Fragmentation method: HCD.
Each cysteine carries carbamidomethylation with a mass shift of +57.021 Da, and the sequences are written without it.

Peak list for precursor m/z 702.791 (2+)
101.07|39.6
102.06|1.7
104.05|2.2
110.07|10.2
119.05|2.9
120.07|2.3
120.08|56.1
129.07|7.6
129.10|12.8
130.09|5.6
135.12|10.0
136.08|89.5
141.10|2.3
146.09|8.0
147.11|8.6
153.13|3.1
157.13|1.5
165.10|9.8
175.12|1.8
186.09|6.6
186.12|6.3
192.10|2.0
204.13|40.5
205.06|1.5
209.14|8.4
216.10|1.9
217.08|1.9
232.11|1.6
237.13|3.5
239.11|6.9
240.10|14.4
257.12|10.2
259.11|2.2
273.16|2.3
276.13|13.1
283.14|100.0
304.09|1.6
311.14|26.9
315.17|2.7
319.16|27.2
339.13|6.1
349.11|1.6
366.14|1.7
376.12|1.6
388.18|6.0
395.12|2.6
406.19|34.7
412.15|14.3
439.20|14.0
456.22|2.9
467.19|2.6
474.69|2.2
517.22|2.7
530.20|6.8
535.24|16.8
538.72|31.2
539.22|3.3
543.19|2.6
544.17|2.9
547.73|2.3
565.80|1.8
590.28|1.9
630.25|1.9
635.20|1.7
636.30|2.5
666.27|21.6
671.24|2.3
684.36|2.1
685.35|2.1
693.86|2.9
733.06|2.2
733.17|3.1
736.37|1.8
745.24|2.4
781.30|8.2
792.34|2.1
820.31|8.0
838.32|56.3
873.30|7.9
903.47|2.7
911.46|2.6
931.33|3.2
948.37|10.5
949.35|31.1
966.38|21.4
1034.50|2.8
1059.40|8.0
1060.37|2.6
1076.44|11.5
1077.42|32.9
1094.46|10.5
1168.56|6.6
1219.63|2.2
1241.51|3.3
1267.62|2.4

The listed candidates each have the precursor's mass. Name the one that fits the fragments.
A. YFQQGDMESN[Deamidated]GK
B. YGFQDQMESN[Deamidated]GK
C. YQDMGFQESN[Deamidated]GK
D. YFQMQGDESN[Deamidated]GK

A
Ion matches (b and y): 13 for A, 7 for B, 6 for C and 11 for D.

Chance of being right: 99%
Peak annotations: a2 (283.14); imm Y (136.08); y8 (838.32); imm F (120.08); y2 (204.13); imm Q (101.07); y4 (406.19); y10-NH3 (1077.42); y10-H2O²⁺ (538.72); y9-NH3 (949.35); y3 (319.16); b2 (311.14); y6 (666.27); y9 (966.38); y5 (535.24); b3 (439.20); int. FQ (276.13); y1-H2O (129.10); y9-H2O (948.37); int. QQ (257.12); y1 (147.11); y7 (781.30); y8-H2O (820.31); int. QG (186.09); y2-H2O (186.12); y4-H2O (388.18); y1-NH3 (130.09); y10-NH3²⁺ (539.22); y11 (1241.51); y5-H2O (517.22); y10²⁺ (547.73); y9-H2O²⁺ (474.69); imm M (104.05); int. ES (217.08); imm E (102.06); int. GDM (304.09); int. DME (376.12)